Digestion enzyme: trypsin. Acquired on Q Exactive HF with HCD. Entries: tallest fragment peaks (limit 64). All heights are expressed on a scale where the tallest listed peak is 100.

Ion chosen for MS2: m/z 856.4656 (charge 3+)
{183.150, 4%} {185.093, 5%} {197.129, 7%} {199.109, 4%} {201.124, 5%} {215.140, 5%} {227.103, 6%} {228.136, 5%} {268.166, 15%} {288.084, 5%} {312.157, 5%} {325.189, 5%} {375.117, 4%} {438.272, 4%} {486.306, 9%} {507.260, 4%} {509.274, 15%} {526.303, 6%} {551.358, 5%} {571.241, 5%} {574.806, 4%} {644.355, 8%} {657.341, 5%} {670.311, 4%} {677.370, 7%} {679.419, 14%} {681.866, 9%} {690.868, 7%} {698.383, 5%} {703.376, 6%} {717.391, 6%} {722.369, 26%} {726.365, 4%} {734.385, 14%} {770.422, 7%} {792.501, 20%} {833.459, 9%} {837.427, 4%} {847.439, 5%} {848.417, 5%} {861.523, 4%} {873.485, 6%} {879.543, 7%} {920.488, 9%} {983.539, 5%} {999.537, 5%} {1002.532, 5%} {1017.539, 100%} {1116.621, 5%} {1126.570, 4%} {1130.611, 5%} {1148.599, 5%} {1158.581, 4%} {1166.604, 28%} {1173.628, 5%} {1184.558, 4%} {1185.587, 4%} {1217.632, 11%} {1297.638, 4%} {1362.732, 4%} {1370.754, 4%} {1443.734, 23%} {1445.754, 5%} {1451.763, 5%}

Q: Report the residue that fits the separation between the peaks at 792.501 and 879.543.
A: That is a gap of 87.042, so it matches serine (S) (residue mass 87.032).

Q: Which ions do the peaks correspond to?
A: y5 507.260, y7 +GL 677.370, y8 +G 734.385, y9 +V 833.459, y10 +S 920.488, y11 +P 1017.539, y11++ 509.274, y12 +V 1116.621, b4 438.272, b5 +L 551.358, b6 +Q 679.419, b7 +I 792.501, b8 +S 879.543, b11 +N(deam)GD 1166.604, b14 +ITA 1451.763, y11-H2O 999.537, b8-H2O 861.523, b11-H2O 1148.599, b13-H2O 1362.732, a2 183.150, internal-PS 185.093, internal-PV 197.129, internal-IS 201.124, internal-IT 215.140, internal-VQ 228.136, internal-AVP 268.166, internal-N(deam)GD 288.084, internal-PVQ 325.189, internal-SN(deam)GD 375.117

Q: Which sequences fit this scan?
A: LPVQLQISN(deam)GDITAVPSVGGLATGMK [95%]

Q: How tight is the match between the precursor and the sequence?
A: The expected m/z is 856.4632, making the error +2.9 ppm.

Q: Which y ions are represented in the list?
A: y5, y7, y8, y9, y10, y11 and y12.

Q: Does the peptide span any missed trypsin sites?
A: Zero.